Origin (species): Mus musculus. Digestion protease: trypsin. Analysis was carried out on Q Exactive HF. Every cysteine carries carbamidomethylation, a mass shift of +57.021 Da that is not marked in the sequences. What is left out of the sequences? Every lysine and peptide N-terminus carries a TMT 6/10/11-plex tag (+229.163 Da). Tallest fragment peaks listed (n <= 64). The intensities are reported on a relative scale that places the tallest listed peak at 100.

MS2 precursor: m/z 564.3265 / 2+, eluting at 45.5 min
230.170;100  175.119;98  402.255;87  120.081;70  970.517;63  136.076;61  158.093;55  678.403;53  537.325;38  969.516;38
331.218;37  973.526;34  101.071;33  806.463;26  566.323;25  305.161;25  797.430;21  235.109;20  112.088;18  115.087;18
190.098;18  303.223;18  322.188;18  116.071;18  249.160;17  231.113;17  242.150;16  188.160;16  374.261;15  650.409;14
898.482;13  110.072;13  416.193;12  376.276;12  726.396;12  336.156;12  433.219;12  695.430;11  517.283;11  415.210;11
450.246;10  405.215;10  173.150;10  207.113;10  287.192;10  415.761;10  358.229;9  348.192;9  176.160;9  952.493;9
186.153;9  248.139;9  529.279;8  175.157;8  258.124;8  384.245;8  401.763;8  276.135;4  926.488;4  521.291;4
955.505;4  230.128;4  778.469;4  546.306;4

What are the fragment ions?
175.119 -> y1, 322.188 -> y2, 450.246 -> y3, 726.396 -> y5, 797.430 -> y6, 331.218 -> b1, 402.255 -> b2, 678.403 -> b4, 806.463 -> b5, 158.093 -> y1-NH3, 305.161 -> y2-NH3, 433.219 -> y3-NH3, 546.306 -> y4-NH3, 384.245 -> b2-H2O, 303.223 -> a1, 374.261 -> a2, 537.325 -> a3, 650.409 -> a4, 778.469 -> a5, 207.113 -> internal-AY-CO, 235.109 -> internal-AY, 242.150 -> internal-LQ, 248.139 -> internal-QF-CO, 276.135 -> internal-QF, 348.192 -> internal-AYL, 405.215 -> internal-YLQ, 101.071 -> imm(Q), 112.088 -> imm(R-NH3), 120.081 -> imm(F), 136.076 -> imm(Y), 230.170 -> intact tag

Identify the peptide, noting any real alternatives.
TAYLQFR
Match probability: 98%

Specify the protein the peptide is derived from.
Carnitine O-acetyltransferase (Crat, P47934), residues 105 to 111.

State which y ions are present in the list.
y1, y2, y3, y5 and y6.

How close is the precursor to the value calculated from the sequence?
Error in ppm: +4.1 (calculated m/z 564.3242).

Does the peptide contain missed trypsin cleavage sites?
No.